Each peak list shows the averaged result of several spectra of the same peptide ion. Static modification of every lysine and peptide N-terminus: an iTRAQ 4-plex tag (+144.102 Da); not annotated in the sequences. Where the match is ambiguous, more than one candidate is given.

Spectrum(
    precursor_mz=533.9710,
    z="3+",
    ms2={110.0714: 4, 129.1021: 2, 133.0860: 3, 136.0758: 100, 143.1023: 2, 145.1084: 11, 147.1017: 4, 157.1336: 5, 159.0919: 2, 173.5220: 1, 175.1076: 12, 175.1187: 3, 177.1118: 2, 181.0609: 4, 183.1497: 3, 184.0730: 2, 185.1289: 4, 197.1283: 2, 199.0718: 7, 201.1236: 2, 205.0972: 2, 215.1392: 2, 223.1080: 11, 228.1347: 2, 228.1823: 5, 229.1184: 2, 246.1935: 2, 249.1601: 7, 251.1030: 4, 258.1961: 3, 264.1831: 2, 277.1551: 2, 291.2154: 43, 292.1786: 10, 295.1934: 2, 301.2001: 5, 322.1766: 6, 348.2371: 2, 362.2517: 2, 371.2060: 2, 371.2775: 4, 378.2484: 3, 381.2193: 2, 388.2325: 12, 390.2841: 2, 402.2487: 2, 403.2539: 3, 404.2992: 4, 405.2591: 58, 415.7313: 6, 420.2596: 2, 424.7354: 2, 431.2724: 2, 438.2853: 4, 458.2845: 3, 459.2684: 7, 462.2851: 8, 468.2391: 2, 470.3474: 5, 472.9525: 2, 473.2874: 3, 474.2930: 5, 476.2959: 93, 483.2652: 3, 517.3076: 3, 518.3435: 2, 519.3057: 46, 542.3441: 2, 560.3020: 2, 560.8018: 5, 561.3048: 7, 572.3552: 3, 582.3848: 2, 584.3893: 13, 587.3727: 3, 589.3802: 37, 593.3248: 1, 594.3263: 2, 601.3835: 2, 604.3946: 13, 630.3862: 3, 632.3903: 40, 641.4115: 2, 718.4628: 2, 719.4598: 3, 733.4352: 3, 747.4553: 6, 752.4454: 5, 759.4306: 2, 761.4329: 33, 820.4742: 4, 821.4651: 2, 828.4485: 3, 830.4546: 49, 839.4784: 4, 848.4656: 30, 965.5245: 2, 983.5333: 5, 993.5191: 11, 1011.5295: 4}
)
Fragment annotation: 136.0758 = Y immonium | 476.2959 = y3 | 405.2591 = b2 | 830.4546 = b7-H2O | 519.3057 = b4 | 291.2154 = y1 | 632.3903 = b5 | 589.3802 = y4 | 761.4329 = b6 | 848.4656 = b7 | 604.3946 = a5 | 388.2325 = y2-NH3 | 145.1084 = intact tag | 993.5191 = b8-H2O | 223.1080 = internal SY-CO | 292.1786 = b1 | 462.2851 = b3 | 249.1601 = internal YL-CO | 561.3048 = y9-NH3 2+ | 459.2684 = y3-NH3 | 752.4454 = y5 | 157.1336 = internal LA-CO | 983.5333 = a8 | 1011.5295 = b8 | 839.4784 = y6 | 185.1289 = internal LA | 820.4742 = a7 | 251.1030 = internal SY | 458.2845 = y3-H2O | 572.3552 = y4-NH3 | 733.4352 = a6 | 277.1551 = internal YL | 264.1831 = a1 | 295.1934 = y4 2+ | 228.1347 = internal LGG | 821.4651 = y6-H2O
Best candidate: FLGGLESYLANK [secure, 99%]
Modified residues: only the fixed ones | Matched intensity: 77% | Bond coverage: 10 of 11

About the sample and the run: The sample under study is from Plasmodium falciparum. The fragments were produced by HCD.